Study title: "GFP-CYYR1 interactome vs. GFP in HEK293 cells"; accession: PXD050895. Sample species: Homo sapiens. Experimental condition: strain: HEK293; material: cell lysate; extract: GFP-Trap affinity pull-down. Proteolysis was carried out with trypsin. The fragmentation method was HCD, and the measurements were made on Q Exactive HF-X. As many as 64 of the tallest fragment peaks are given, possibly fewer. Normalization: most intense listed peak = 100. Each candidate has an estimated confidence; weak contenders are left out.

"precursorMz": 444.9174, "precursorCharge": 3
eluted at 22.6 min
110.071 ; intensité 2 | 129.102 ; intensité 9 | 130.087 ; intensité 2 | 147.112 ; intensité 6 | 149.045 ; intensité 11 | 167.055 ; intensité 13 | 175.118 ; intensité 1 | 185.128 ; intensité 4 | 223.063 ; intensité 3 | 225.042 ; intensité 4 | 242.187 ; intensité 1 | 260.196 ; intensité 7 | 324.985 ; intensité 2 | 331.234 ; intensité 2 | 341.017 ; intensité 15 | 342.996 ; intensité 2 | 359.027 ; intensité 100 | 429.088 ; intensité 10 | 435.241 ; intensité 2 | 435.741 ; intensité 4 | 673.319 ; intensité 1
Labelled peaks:
147.112 → y(1) +K
129.102 → y(1)-18
130.087 → y(1)-17
110.071 → immonium H
Proposed peptide: VNTHLASVQHVK (60%); none of these (40%)